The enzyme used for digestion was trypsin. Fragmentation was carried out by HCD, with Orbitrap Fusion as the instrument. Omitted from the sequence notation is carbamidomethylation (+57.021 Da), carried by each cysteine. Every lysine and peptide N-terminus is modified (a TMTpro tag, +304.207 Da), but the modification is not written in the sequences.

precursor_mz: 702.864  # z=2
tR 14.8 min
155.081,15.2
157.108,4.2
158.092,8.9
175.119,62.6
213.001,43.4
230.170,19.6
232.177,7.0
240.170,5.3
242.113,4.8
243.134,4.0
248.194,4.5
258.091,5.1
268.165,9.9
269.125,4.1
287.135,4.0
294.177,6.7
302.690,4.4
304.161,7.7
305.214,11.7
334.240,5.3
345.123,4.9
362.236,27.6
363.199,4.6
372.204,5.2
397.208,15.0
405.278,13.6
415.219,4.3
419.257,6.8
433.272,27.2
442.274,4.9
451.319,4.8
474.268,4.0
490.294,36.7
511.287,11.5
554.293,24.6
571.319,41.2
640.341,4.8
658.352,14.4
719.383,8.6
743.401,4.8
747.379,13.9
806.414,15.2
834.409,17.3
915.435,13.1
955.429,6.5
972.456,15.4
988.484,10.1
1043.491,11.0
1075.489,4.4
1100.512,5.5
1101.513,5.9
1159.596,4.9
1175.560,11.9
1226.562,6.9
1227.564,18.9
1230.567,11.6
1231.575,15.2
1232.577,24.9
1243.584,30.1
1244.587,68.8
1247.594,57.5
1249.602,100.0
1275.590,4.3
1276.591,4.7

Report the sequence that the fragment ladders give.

The neutral mass calculated from the precursor m/z 702.864 and charge 2+ is 1403.713 Da.

Beginning at water plus a proton (19.018), read the y ions from the C-terminus:
y1 175.119: +156.101 = R
y2 304.161: +129.042 = E
y4 474.268: +170.107 = a gap that may be A + V, or G + L/I (this step gives no order)
y5 571.319: +97.051 = P
y6 658.352: +87.033 = S
y8 915.435: +257.083 = a gap that may be C(+57.02) + P, or E + Q (this step gives no order)
y9 972.456: +57.021 = G
y10 1043.491: +71.035 = A
Step from the last y ion to MH+: 361.23 = G with the terminal +304.21

We read the b series from the N-terminus, starting from a proton (1.007):
b1 362.236: +361.229 = G with the terminal +304.21
b2 433.272: +71.036 = A
b3 490.294: +57.022 = G
b5 747.379: +257.085 = a gap that may be C(+57.02) + P, or E + Q (this step gives no order)
b6 834.409: +87.030 = S
b8 988.484: +154.075 = a gap that may be G + P (this step gives no order)
Interval from the last b ion to the full peptide (MH+ less H2O): 398.23 = unidentified residues

The complement of y 474.268 lies 57.02 from b 988.484: G
The complement of y 304.161 lies 113.08 from b 988.484: L/I

What the steps support is GAG(257.085 Da)SPGLER; they leave the rest open. Any L could be I.

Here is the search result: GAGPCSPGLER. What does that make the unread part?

PC(+57.02) accounts for the 257.085 gap (calc. 257.083).
Total: 1403.715 Da calculated, 1403.713 Da from the precursor.

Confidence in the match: 0.99
Marked peaks: 157.108 is y1-H2O, 158.092 is y1-NH3, 175.119 is y1, 242.113 is SPG internal, 268.165 is PGL internal, 287.135 is y2-NH3, 304.161 is y2, 305.214 is intact tag, 334.240 is a1, 345.123 is PCS internal, 362.236 is b1, 397.208 is PGLE internal, 405.278 is a2, 433.272 is b2, 474.268 is y4, 490.294 is b3, 554.293 is y5-NH3, 571.319 is y5, 640.341 is y6-H2O, 658.352 is y6, 719.383 is a5, 747.379 is b5, 806.414 is a6, 834.409 is b6, 915.435 is y8, 955.429 is y9-NH3, 972.456 is y9, 988.484 is b8, 1043.491 is y10